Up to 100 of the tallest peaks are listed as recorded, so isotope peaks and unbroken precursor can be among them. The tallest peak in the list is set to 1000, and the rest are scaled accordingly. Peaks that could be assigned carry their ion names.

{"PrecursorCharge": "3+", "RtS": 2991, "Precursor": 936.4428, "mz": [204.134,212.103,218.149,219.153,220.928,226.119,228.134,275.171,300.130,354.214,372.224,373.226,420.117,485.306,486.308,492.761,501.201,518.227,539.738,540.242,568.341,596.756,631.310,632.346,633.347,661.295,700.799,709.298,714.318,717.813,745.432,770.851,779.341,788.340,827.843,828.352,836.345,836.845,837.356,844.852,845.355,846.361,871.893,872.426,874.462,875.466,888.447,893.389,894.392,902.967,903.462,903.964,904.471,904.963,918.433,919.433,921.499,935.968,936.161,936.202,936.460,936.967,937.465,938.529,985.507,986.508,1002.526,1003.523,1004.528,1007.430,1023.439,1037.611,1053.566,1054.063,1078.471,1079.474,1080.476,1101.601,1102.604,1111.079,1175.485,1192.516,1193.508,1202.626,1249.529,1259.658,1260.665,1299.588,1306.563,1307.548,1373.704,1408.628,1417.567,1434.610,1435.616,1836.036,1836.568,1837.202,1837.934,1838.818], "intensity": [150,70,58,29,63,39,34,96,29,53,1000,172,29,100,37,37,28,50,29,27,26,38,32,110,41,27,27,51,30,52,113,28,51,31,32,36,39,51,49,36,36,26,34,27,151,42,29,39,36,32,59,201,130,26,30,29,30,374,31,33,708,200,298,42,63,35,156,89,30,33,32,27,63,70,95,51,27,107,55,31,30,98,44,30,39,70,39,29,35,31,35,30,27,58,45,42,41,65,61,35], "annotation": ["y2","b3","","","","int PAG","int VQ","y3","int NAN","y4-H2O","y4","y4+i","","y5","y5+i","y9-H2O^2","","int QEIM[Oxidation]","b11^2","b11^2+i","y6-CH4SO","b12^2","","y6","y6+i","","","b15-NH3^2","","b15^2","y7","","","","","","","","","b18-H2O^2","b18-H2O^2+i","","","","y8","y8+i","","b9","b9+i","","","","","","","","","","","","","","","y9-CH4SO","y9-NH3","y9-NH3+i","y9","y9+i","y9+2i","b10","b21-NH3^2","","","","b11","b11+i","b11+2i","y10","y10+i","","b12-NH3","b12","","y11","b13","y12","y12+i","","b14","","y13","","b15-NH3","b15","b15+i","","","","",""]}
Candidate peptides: {"GGPPGQFHDNANGGQNGTVQEIM[Oxidation]IPAGK": "99%"}
Elemental formula: C118H183N37O41S
Monoisotopic mass: 2806.3093 Da
Backbone bonds with an ion: 19 of 27
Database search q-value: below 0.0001
Source protein: Far upstream element-binding protein 2 (KHSRP, Q92945)
Taxon: Homo sapiens
Residues the ladder does not order: G1-P3, P4-D9, G27-K28

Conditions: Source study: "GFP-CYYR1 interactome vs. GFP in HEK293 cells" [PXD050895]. Material from Homo sapiens was analysed. Experimental condition: strain: HEK293; material: cell lysate; extract: GFP-Trap affinity pull-down. The enzyme used for digestion was trypsin. Recorded with HCD fragmentation (instrument: Q Exactive HF-X).